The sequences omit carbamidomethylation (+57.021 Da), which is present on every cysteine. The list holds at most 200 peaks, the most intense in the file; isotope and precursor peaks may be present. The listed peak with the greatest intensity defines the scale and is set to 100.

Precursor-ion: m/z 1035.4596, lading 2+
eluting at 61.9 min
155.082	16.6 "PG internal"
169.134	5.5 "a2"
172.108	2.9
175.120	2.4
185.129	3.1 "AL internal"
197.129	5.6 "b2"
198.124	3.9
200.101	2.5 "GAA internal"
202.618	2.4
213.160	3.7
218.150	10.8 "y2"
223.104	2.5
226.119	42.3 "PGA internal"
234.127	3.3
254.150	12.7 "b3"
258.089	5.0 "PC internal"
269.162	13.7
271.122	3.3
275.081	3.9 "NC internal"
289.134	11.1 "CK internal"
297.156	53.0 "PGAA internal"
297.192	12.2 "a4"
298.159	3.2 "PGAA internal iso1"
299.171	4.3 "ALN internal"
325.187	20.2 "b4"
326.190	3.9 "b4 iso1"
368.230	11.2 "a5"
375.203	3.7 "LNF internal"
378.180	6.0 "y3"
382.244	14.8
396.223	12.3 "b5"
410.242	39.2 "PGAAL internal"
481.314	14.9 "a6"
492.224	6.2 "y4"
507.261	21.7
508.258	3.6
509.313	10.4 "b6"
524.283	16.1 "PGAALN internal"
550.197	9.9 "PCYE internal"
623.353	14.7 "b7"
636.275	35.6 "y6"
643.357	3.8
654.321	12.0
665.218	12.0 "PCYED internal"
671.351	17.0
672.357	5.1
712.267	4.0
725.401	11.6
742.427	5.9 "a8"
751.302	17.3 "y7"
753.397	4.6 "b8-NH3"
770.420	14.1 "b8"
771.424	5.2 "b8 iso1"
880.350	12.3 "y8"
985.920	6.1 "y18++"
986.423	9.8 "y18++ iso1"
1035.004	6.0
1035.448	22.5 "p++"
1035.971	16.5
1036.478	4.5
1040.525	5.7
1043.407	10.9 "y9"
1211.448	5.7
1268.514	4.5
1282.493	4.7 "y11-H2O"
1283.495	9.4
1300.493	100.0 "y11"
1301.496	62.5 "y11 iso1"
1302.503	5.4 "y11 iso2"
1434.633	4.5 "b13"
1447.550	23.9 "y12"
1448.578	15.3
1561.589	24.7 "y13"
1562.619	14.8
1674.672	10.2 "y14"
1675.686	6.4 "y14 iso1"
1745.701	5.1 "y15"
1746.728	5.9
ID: VPGAALNFPCYEDGSNCKA, firm, 99%
Chemical formula: C88H132N24O30S2 | Mass error: +3.1 ppm | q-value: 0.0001 | Source protein: Peptidase C1A papain C-terminal domain-containing protein (PANT1444_LOCUS11205, A0A7S0ENQ6) | Order not fixed by the main ion series: P9-C10, G14-S15, K18-A19

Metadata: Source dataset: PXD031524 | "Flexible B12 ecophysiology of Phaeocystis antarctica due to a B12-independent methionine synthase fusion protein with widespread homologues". organism=Phaeocystis antarctica. The digesting enzyme was trypsin. MS used: Q Exactive.